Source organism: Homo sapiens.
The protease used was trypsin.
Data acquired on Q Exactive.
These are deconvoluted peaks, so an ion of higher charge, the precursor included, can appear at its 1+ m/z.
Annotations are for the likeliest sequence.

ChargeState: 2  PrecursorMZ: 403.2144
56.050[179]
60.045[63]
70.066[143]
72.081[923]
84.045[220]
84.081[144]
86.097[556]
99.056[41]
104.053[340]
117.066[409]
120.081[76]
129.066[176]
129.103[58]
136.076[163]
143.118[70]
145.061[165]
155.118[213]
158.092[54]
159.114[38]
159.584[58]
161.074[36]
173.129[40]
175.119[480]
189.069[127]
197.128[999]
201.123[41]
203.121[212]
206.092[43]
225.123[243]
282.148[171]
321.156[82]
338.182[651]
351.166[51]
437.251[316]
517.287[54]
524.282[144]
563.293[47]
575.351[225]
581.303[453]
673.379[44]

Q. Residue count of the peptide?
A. Residue count: 7.

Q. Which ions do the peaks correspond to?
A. 175.119 -> y1; 338.182 -> y2; 437.251 -> y3; 524.282 -> y4; 581.303 -> y5; 225.123 -> b2; 282.148 -> b3; 158.092 -> y1-NH3; 321.156 -> y2-NH3; 563.293 -> y5-H2O; 351.166 -> b4-H2O; 84.045 -> a1; 197.128 -> a2; 117.066 -> GS-CO internal; 145.061 -> GS internal; 60.045 -> imm(S); 72.081 -> imm(V); 86.097 -> imm(L/I); 136.076 -> imm(Y)

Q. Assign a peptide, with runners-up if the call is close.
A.
* (-17.03)-QIGSVYR (0.99)

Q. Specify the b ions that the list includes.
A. b2 and b3.

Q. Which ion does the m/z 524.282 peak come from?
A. The m/z 524.282 peak is y4, meaning the last 4 residues (SVYR), charge 1+.

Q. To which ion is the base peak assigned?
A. Assignment for m/z 197.128: a2, i.e. the first 2 residues (QI), charge 1+, minus CO.